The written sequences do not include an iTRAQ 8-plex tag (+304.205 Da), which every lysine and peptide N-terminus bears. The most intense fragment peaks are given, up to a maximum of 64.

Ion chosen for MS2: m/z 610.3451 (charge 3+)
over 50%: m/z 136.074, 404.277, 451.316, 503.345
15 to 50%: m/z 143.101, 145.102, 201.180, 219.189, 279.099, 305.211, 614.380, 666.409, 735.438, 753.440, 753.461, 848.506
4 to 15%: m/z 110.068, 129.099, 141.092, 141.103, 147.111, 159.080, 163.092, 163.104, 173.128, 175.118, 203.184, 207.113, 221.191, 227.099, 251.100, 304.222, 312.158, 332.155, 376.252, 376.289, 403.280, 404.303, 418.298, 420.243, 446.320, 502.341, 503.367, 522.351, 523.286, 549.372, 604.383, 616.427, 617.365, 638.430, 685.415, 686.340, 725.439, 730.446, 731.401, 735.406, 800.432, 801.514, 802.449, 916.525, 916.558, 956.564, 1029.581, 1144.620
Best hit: VVYSIYDAYK (prob. 99%)
Molecular formula: C73[13C]14H133N17[15N]2O23
Calculated mass: 1828.0232 Da
Precursor error: -5.3 ppm
Matched intensity: 52%
Bonds covered: 8 of 9
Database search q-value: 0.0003
Taxon: Thermococcus eurythermalis
Peak identities:
Imm-Y	136.074
int. YS	251.100
cleaved tag	305.211
a1	376.289
b1	404.277
y1	451.316
b2	503.345
y2	614.380
a3	638.430
b3	666.409
y3	685.415
b4-H2O	735.438
b4	753.440
y4	800.432
b5-H2O	848.506
b6	1029.581
b7	1144.620

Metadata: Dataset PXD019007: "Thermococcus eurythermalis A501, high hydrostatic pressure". The sample derives from Thermococcus eurythermalis. Recorded for this sample: strain: A501; material: cells; medium: Thermococcales rich medium; genome: CP008887-CP008888. Cleavage enzyme: trypsin. MS/MS acquired on TripleTOF 5600.